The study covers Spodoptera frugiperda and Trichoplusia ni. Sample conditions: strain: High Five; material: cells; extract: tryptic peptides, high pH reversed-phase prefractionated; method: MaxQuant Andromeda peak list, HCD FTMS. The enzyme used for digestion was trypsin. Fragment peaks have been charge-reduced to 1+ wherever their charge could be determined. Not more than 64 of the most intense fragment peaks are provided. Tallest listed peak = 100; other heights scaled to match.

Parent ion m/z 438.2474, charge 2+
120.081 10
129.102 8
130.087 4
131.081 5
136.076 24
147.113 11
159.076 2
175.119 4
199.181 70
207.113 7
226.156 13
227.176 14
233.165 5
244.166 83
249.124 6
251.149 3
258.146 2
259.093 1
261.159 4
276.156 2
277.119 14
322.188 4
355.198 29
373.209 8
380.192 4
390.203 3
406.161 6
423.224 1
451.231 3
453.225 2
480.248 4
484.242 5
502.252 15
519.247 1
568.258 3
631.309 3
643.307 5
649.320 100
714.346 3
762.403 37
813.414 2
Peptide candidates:
  LLFEEPK, firm, 99%
Mods: none; Formula: C42H66N8O12; Share of listed intensity explained: 85%; Cleavages seen: 6 of 6; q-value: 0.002; Measured neutral mass: 874.480 Da; Residues the ladder does not order: none
Peak labels:
* 649.320 = y5
* 244.166 = y2
* 199.181 = a2
* 762.403 = y6
* 355.198 = y3-H2O
* 502.252 = y4
* 227.176 = b2
* 277.119 = internal FE
* 226.156 = y2-H2O
* 147.113 = y1
* 120.081 = imm. F
* 129.102 = y1-H2O
* 373.209 = y3
* 249.124 = internal FE-CO
* 406.161 = internal FEE
* 233.165 = internal LF-CO
* 484.242 = y4-H2O
* 130.087 = y1-NH3
* 261.159 = internal LF
* 631.309 = y5-H2O
* 390.203 = internal LFE
* 259.093 = internal EE
* 519.247 = internal LFEE